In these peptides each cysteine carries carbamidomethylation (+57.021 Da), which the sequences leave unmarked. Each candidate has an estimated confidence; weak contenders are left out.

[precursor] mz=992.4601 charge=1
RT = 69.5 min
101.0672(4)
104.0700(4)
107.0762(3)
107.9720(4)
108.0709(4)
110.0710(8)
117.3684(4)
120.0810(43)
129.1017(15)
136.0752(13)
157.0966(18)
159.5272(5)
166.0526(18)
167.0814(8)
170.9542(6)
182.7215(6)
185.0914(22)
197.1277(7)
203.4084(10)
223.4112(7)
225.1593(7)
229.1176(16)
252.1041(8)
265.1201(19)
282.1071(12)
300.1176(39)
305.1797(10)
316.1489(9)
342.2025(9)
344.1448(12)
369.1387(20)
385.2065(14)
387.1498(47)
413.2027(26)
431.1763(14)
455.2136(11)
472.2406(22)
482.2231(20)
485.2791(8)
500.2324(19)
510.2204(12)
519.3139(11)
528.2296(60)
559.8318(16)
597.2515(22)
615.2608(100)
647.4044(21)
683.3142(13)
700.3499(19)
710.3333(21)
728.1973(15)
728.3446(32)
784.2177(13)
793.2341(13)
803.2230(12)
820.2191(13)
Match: SPSDLDLVM[Oxidation]
Est. probability: 0.98
Other possibilities: none
Modifications: oxidation on M9; Molecular formula: C41H69N9O17S; Precursor mass error: -0.4 ppm; Share of listed intensity explained: 61%; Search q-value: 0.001; Protein: Lambda-crystallin homolog (CRYL1, Q9Y2S2); Position in protein: 216-224; Taxon: Homo sapiens; Precursor neutral mass: 991.453 Da
Peak assignments: 157.10: a2, 166.05: y1, 185.09: b2, 265.12: y2, 282.11: internal PSD-18, 300.12: internal PSD, 316.15: internal SDL, 342.20: internal LDL, 344.14: internal DLD, 369.14: b4-18, 387.15: b4, 413.20: internal PSDL, 431.18: internal SDLD, 472.24: a5, 482.22: b5-18, 500.23: b5, 528.23: internal PSDLD, 597.25: b6-18, 615.26: b6, 700.35: a7, 710.33: b7-18, 728.34: b7

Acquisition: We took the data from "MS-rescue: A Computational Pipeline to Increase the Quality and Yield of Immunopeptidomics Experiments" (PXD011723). Sample species: Homo sapiens. Sample conditions: strain: Jurkat; material: cells; health: T-cell acute lymphoblastic leukemia; treatment: lysis with Triton X-100; dose: 0.113% (w/v); detergent concentration: high relative to critical micelle concentration; extract: HLA class I immunoprecipitation (W6/32); fraction: pooled odd fractions. No protease was added before measurement. The data come from Orbitrap Fusion Lumos.